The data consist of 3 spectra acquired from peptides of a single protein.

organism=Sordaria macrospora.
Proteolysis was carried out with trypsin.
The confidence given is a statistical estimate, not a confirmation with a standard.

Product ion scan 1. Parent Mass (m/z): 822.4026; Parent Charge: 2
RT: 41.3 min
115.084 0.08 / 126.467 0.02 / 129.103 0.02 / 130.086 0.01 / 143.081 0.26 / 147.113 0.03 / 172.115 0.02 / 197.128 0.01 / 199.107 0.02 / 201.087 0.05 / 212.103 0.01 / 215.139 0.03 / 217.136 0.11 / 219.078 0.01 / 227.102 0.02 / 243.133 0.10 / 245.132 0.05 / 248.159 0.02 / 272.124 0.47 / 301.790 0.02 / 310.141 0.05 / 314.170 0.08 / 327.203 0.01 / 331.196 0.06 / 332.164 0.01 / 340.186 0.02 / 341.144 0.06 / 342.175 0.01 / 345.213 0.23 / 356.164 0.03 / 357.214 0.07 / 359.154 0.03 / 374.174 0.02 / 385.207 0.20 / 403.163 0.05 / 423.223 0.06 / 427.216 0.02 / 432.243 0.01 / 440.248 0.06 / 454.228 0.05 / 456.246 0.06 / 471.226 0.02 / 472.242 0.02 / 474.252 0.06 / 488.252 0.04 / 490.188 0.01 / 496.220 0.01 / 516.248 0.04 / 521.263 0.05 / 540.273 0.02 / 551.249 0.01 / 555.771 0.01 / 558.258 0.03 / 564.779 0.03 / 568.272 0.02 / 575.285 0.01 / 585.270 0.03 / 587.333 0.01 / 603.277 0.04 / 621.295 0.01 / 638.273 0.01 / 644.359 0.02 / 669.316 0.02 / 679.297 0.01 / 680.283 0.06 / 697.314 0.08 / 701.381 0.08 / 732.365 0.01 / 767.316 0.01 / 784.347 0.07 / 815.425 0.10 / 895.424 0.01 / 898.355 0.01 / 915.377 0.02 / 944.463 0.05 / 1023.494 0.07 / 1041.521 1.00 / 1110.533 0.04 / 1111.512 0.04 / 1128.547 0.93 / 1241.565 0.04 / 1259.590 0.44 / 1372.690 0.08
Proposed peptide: AAELMSPENGGLEPTK (confidence 99%)
Fragment assignments:
ion	m/z
a2	115.08
y1-H2O	129.10
y1-NH3	130.09
b2	143.08
y1	147.11
int PT	199.11
int AE	201.09
int EL-CO	215.14
int MS	219.08
int PE	227.10
int EL	243.13
y2	248.16
b3	272.12
int AEL	314.17
y3-H2O	327.20
int LMS	332.16
int LEP	340.19
int PEN	341.14
int NGGL	342.18
y3	345.21
a4	357.21
b4	385.21
y4-H2O	456.25
y4	474.25
a5	488.25
b5	516.25
y10²⁺	521.26
y11-H2O²⁺	555.77
y11²⁺	564.78
int PENGGL	568.27
a6	575.29
b6-H2O	585.27
y5	587.33
b6	603.28
y12-H2O²⁺	621.30
y6	644.36
y7	701.38
y8	815.43
y9	944.46
y10	1041.52
y11-H2O	1110.53
y11-NH3	1111.51
y11	1128.55
y12-H2O	1241.57
y12	1259.59
y13	1372.69
Further peaks fit a co-eluting peptide: MLEEQEASKDTDNEINWTPSK (3+), giving b2 245.13, y3 331.20, b3 374.17, y4 432.24, y6 732.37

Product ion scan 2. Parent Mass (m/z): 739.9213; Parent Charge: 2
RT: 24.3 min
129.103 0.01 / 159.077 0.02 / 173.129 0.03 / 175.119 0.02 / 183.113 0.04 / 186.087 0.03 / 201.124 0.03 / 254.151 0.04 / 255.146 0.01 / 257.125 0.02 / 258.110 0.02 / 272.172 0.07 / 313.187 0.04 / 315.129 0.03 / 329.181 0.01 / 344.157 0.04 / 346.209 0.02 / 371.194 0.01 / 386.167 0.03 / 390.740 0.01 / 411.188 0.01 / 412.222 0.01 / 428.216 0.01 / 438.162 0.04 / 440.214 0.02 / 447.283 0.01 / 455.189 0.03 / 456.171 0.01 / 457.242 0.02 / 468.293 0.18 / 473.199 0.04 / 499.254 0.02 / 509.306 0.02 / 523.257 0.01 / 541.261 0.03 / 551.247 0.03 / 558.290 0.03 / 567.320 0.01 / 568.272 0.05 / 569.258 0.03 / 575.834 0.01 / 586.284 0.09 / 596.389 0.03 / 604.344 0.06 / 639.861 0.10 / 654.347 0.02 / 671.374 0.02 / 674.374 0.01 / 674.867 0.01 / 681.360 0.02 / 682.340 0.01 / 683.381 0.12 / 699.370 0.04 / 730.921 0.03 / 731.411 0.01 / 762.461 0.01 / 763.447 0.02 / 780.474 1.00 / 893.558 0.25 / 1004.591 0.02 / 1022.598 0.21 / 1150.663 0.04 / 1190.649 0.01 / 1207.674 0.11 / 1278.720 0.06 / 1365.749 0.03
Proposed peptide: ISAGQELPSKPVPR (confidence 99%)
Fragment assignments:
ion	m/z
int SA	159.08
a2	173.13
y1	175.12
b2-H2O	183.11
int GQ	186.09
b2	201.12
b3-H2O	254.15
y2-NH3	255.15
int AGQ	257.13
int QE	258.11
y2	272.17
int PSK	313.19
int GQE	315.13
b4	329.18
int SAGQ	344.16
int QEL	371.19
int AGQE	386.17
y7²⁺	390.74
int GQEL	428.22
b5-NH3	440.21
y8²⁺	447.28
b5	457.24
y4	468.29
int PSKPV	509.31
a6	558.29
y10-NH3²⁺	567.32
b6-H2O	568.27
b6-NH3	569.26
y10²⁺	575.83
b6	586.28
y5	596.39
b12²⁺	604.34
y12²⁺	639.86
a7	671.37
y13-H2O²⁺	674.37
y13-NH3²⁺	674.87
b7-H2O	681.36
b7-NH3	682.34
y13²⁺	683.38
b7	699.37
parent-H2O²⁺	730.92
parent-NH3²⁺	731.41
y7-H2O	762.46
y7-NH3	763.45
y7	780.47
y8	893.56
y9-H2O	1004.59
y9	1022.60
y10	1150.66
b12-NH3	1190.65
b12	1207.67
y12	1278.72
y13	1365.75

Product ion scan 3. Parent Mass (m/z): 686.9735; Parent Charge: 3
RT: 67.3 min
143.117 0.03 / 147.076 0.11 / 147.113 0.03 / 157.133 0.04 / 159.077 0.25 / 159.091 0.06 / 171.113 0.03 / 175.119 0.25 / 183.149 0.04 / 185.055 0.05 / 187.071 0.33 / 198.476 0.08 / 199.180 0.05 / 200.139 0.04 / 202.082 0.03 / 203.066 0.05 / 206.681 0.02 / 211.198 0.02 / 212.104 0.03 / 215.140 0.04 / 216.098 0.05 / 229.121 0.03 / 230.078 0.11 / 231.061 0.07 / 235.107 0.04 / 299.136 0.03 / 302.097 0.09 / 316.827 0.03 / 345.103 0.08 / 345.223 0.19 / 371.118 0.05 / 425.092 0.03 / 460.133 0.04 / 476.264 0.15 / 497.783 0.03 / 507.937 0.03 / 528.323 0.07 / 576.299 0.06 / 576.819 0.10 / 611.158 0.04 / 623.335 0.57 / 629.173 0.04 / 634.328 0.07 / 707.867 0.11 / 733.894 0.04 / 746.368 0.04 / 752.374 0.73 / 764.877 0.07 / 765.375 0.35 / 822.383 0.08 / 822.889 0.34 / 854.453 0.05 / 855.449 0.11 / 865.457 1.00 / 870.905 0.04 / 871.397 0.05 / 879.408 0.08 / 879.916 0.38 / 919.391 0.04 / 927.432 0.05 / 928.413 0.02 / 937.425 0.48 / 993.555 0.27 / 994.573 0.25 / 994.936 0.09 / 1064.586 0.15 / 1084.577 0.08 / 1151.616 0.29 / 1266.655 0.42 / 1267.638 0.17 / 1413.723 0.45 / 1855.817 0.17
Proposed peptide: ADDNDDFDSAKLEFMGLR (confidence 99%)
Fragment assignments:
ion	m/z
int GL-CO	143.12
a2	159.08
int GL	171.11
y1	175.12
int DS-H2O	185.06
b2	187.07
int AK	200.14
int DN-CO	202.08
int DS	203.07
int DN	230.08
int DD	231.06
b3	302.10
int DDN	345.10
y3	345.22
int DDND	460.13
y4	476.26
y5	623.34
b6-NH3	629.17
y6	752.37
y13²⁺	764.88
y14²⁺	822.38
y7	865.46
y15-NH3²⁺	870.91
y15²⁺	879.41
y16-NH3²⁺	928.41
y8	993.56
y9	1064.59
y10	1151.62
y11	1266.66
y12	1413.72
y16-NH3	1855.82

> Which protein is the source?
Mannose-1-phosphate guanyltransferase (SMACR_08304, A0A8S8ZQ17).

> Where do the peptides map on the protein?
ISAGQELPSKPVPR (428-441), ADDNDDFDSAKLEFMGLR (569-586), AAELMSPENGGLEPTK (608-623).

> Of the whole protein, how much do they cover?
They account for 48 of the protein's 744 residues (6%).